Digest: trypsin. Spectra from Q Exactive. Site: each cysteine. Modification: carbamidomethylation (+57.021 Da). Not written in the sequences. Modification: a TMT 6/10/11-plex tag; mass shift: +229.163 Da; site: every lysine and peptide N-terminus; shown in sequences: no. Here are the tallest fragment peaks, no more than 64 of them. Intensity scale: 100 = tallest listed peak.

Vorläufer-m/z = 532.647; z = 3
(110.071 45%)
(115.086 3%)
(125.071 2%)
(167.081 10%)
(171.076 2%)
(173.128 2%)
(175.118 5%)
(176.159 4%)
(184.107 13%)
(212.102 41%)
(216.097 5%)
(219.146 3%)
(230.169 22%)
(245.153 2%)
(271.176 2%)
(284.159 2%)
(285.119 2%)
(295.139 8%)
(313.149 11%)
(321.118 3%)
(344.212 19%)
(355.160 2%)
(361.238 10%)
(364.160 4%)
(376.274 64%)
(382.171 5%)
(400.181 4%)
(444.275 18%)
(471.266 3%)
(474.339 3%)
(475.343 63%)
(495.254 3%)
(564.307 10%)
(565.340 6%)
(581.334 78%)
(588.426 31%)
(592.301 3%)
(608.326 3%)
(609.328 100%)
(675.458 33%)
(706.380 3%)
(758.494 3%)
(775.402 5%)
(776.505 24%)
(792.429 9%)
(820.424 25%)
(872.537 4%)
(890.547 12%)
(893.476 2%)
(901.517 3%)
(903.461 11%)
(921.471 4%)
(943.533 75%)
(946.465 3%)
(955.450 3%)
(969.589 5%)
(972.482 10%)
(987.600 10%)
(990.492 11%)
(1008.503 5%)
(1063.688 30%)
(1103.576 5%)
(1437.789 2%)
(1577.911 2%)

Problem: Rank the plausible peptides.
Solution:
1. NQHPNTSLVK: 99%

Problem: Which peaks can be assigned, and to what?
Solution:
| m/z | ion |
|---|---|
| 376.274 | y1 |
| 475.343 | y2 |
| 588.426 | y3 |
| 675.458 | y4 |
| 776.505 | y5 |
| 890.547 | y6 |
| 987.600 | y7 |
| 344.212 | b1 |
| 609.328 | b3 |
| 706.380 | b4 |
| 820.424 | b5 |
| 921.471 | b6 |
| 1008.503 | b7 |
| 758.494 | y5-H2O |
| 872.537 | y6-H2O |
| 969.589 | y7-H2O |
| 592.301 | b3-NH3 |
| 903.461 | b6-H2O |
| 990.492 | b7-H2O |
| 1103.576 | b8-H2O |
| 444.275 | a2 |
| 581.334 | a3 |
| 792.429 | a5 |
| 893.476 | a6 |
| 184.107 | int PN-CO |
| 212.102 | int PN |
| 216.097 | int NT |
| 295.139 | int PNT-H2O |
| 313.149 | int PNT |
| 400.181 | int PNTS |
| 110.071 | Imm-H |
| 230.169 | cleaved tag |